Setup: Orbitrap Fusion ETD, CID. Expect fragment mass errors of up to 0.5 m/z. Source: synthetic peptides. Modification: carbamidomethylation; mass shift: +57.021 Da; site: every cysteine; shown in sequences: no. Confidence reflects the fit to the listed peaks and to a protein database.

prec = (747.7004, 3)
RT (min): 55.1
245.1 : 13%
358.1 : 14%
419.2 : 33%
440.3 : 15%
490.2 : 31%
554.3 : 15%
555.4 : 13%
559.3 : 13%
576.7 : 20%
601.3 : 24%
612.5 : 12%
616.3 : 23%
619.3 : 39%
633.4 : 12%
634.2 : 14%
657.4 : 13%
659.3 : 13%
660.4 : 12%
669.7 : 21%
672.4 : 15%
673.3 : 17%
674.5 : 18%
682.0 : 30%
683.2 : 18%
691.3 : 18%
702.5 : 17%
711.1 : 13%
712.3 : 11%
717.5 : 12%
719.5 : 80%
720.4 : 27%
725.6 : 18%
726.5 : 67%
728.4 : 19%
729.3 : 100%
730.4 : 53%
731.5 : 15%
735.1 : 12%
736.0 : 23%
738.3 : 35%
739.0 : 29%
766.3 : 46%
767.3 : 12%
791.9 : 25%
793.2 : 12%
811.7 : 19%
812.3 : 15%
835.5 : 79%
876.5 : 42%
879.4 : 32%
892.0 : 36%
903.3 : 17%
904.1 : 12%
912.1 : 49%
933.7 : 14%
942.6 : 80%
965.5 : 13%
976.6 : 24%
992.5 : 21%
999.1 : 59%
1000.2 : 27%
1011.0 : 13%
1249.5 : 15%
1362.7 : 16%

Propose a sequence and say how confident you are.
{"DEITLSMLKSMLLM[Oxidation]EAEDR": "99%"}

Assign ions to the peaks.
mz,ion
245.1,b2
358.1,b3
419.2,y3
440.3,y7++
490.2,y4
554.3,b5-H2O
601.3,y5-H2O
616.3,b11-H2O++
619.3,y5
659.3,b6
669.7,y11++
682.0,b12++
717.5,y12-H2O++
726.5,y12++
738.3,b13++
766.3,y6
767.3,y6 isotope
791.9,y13++
835.5,y14++
876.5,b15++
879.4,y7
892.0,y15++
912.1,b16++
933.7,y16-H2O++
942.6,y16++
976.6,b17++
992.5,y8
999.1,y17++
1249.5,b11
1362.7,b12